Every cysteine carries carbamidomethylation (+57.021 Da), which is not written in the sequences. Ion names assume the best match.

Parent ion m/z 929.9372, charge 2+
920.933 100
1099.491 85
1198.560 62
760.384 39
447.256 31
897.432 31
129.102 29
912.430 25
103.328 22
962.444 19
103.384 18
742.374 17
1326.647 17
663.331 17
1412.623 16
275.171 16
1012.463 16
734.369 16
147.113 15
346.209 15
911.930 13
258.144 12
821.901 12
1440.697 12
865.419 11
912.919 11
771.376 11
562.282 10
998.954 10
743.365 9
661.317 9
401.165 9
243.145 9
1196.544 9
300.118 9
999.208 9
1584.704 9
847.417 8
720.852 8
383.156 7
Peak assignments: y1 at 147.113 | y2 at 275.171 | y3 at 346.209 | y4 at 447.256 | y5 at 562.282 | y6 at 663.331 | y7 at 734.369 | y8 at 897.432 | y9 at 1012.463 | y10 at 1099.491 | y11 at 1198.560 | y12 at 1326.647 | y13 at 1440.697 | y13²⁺ at 720.852 | y14²⁺ at 771.376 | y15²⁺ at 821.901 | y16²⁺ at 865.419 | b6 at 661.317 | b7 at 760.384 | b8 at 847.417 | b9 at 962.444 | b11 at 1196.544 | b13 at 1412.623 | b15 at 1584.704 | y1-H2O at 129.102 | y2-NH3 at 258.144 | b3-H2O at 300.118 | b4-H2O at 401.165 | b7-H2O at 742.374 | b7-NH3 at 743.365 | parent-H2O²⁺ at 920.933 | internal-NK at 243.145
Peptide candidates:
#1 ESTTNKVSDYATDTAQK 99%
Error: +0.3 ppm
Neutral mass: 1857.860 Da

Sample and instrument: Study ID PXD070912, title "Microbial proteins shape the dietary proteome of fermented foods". Digestion: trypsin. Spectra were acquired by HCD fragmentation; the instrument was Orbitrap Exploris 480.